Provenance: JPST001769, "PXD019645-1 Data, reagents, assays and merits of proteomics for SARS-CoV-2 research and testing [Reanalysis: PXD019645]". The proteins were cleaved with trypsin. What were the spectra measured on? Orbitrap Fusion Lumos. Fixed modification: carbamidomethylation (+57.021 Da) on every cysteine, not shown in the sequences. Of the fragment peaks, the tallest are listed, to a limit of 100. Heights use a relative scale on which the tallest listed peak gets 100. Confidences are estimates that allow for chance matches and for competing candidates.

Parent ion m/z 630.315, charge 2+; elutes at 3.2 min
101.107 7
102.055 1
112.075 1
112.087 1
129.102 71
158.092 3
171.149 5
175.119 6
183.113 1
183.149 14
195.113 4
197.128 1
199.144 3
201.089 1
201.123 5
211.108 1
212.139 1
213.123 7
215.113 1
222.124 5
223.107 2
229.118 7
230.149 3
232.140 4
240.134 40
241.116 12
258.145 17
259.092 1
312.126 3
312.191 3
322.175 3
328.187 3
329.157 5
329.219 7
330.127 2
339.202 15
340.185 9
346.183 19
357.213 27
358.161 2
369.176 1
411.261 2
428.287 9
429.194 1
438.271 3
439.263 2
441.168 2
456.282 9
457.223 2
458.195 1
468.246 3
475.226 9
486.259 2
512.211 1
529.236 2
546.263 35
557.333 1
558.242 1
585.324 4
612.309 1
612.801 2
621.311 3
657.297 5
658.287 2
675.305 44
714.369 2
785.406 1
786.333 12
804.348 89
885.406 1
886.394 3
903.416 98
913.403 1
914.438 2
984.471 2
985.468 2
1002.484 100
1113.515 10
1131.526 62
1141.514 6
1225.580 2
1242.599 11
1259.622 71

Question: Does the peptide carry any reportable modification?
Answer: No, nothing to report.

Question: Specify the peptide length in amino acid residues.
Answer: Its length is 11 residues.

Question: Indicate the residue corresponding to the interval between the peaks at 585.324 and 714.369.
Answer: The step is 129.045; glutamate (E) has residue mass 129.043 and matches it.

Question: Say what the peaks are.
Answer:
mz,ion
175.119,y1
232.140,y2
346.183,y3
475.226,y4
546.263,y5
675.305,y6
804.348,y7
903.416,y8
1002.484,y9
1131.526,y10
258.145,b2
357.213,b3
456.282,b4
585.324,b5
714.369,b6
785.406,b7
914.438,b8
158.092,y1-17
215.113,y2-17
329.157,y3-17
458.195,y4-17
529.236,y5-17
657.297,y6-18
786.333,y7-18
885.406,y8-18
886.394,y8-17
984.471,y9-18
1113.515,y10-18
240.134,b2-18
241.116,b2-17
339.202,b3-18
340.185,b3-17
438.271,b4-18
101.107,a1
230.149,a2
329.219,a3
428.287,a4
621.311,parent-18^2
1259.622,parent
171.149,internal-VV-28
199.144,internal-VV
201.089,internal-EA
201.123,internal-EV-28
211.108,internal-EV-18
229.118,internal-EV
259.092,internal-EE
328.187,internal-EVV
330.127,internal-EEA
358.161,internal-VEE
102.055,imm E
112.087,imm R-17
985.468,y9-18 isotope

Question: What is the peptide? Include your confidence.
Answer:
- KEVVEEAENGR [0.99]

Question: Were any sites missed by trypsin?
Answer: 1, on the C-terminal side of K1.

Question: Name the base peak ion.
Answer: Ion: y9. m/z: 1002.484. Corresponds to the last 9 residues (VVEEAENGR), charge 1+.